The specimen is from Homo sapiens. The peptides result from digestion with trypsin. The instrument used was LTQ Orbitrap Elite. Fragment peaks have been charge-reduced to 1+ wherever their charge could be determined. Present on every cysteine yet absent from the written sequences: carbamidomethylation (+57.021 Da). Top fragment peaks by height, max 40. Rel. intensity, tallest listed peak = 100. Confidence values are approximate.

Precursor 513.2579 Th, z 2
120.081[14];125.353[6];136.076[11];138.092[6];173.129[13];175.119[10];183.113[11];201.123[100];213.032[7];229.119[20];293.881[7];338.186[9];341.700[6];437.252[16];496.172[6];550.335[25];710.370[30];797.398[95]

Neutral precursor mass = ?
Result 1024.501 Da; calc: (m/z − 1.00728) × 2.

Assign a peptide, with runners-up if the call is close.
DLSCLVYR
Probability: 99%

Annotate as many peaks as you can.
Imm-Y 136.076, y1 175.119, a2 201.123, b2 229.119, y2 338.186, y3 437.252, y4 550.335, y5 710.370, y6 797.398

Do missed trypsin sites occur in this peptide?
None.

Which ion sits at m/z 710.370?
The m/z 710.370 peak is y5, meaning the last 5 residues (CLVYR), charge 1+.